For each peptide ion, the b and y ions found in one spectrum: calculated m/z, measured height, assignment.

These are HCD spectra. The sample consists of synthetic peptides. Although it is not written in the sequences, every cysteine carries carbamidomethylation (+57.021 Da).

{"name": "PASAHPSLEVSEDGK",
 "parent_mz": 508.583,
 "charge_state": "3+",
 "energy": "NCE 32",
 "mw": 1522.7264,
 "mzs": [147.113, 169.097, 204.134, 232.616, 256.129, 319.161, 324.659, 327.166, 381.201, 445.722, 464.225, 530.761, 535.236, 634.304, 678.326, 713.844, 761.394, 763.347, 876.431, 890.437, 963.463, 1060.516],
 "intensities": [84, 56, 98, 16, 30, 33, 48, 40, 13, 51, 100, 83, 71, 49, 52, 77, 31, 47, 56, 24, 40, 83],
 "annotation": ["y1+", "b2+", "y2+", "b5++", "b3+", "y3+", "b7++", "b4+", "b8++", "b9++", "b5+", "y10++", "y5+", "y6+", "y13++", "y14++", "b8+", "y7+", "y8+", "b9+", "y9+", "y10+"]}

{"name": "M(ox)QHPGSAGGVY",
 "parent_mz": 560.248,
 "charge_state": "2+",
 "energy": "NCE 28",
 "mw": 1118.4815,
 "mzs": [182.081, 276.101, 281.150, 338.171, 391.666, 413.160, 420.177, 469.711, 567.234, 610.283, 654.266, 707.336, 725.304, 782.325, 839.346, 938.415],
 "intensities": [100, 1, 8, 1, 5, 12, 31, 15, 2, 8, 3, 4, 6, 7, 78, 65],
 "annotation": ["y1+", "b2+", "y2+", "y3+", "b8++", "b3+", "b9++", "b10++", "b5+", "y7+", "b6+", "y8+", "b7+", "b8+", "b9+", "b10+"]}

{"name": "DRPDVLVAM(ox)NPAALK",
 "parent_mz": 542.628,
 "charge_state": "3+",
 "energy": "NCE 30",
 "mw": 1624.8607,
 "mzs": [147.113, 250.166, 260.197, 272.135, 292.145, 331.234, 348.687, 369.188, 380.705, 398.222, 402.271, 416.223, 433.740, 465.758, 484.215, 499.324, 507.258, 564.279, 583.283, 613.367, 696.367, 760.402, 795.436, 831.439, 866.473, 930.508, 1013.508, 1127.551],
 "intensities": [15, 2, 7, 2, 1, 7, 6, 1, 5, 8, 3, 7, 5, 4, 20, 25, 3, 3, 69, 22, 100, 22, 27, 40, 12, 13, 3, 2],
 "annotation": ["y1+", "y5++", "y2+", "b2+", "b5++", "y3+", "b6++", "b3+", "y7++", "b7++", "y4+", "y8++", "b8++", "y9++", "b4+", "y5+", "b9++", "b10++", "b5+", "y6+", "b6+", "y7+", "b7+", "y8+", "b8+", "y9+", "b9+", "b10+"]}

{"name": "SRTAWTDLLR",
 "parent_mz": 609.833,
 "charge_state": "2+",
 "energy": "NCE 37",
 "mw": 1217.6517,
 "mzs": [175.119, 244.140, 288.203, 401.287, 409.693, 416.225, 516.314, 602.305, 617.362, 703.352, 803.441, 818.379, 874.478, 931.463, 975.526, 1044.547],
 "intensities": [78, 11, 4, 69, 3, 4, 3, 3, 20, 3, 26, 100, 20, 28, 32, 12],
 "annotation": ["y1+", "b2+", "y2+", "y3+", "b7++", "b4+", "y4+", "b5+", "y5+", "b6+", "y6+", "b7+", "y7+", "b8+", "y8+", "b9+"]}